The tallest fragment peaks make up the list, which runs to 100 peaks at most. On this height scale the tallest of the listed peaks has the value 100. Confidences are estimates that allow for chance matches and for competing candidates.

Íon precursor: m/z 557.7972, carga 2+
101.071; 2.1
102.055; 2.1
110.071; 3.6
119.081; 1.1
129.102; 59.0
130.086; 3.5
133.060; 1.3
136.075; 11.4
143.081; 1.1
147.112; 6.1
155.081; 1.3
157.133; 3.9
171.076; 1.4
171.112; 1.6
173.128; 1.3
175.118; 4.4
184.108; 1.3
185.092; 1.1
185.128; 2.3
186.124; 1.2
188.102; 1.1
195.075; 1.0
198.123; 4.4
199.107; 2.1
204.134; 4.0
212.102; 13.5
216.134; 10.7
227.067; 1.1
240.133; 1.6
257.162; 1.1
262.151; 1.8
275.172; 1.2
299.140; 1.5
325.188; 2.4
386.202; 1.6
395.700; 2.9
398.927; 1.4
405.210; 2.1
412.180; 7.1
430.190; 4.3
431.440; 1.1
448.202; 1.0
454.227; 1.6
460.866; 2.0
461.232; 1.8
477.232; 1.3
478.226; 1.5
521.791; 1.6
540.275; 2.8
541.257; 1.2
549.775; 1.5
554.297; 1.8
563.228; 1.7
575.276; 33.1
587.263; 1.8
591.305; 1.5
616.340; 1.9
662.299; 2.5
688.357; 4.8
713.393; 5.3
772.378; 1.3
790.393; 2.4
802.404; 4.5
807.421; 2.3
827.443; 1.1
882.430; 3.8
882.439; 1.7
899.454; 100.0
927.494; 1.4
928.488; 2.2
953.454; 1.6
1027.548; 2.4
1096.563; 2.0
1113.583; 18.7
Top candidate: SKPNLPSESR
Estimated probability: 99%
Competing matches: none in contention
Elemental formula: C46H79N15O17; Mass error: +1.8 ppm; Backbone bonds with an ion: 8 of 9; From protein: Serine/arginine-rich splicing factor 4 (SRSF4, Q08170); Location: 450-459; Species: Homo sapiens; Observed mass: 1113.580 Da
Ions assigned:
ion	m/z
immonium E	102.055
y1	175.118
PN-CO internal	184.108
PS internal	185.092
b2-H2O	198.123
b2-NH3	199.107
PN internal	212.102
b2	216.134
y2	262.151
PNL internal	325.188
y4	478.226
y5	575.276
y6	688.357
y7	802.404
y8-NH3	882.430
y8	899.454
y9	1027.548

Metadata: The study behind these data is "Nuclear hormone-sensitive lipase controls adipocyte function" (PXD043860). Sample from Homo sapiens. Proteins were cut into peptides with trypsin. The experiment used Q Exactive as its mass spectrometer. Note that fragments of known charge are reported as if singly charged.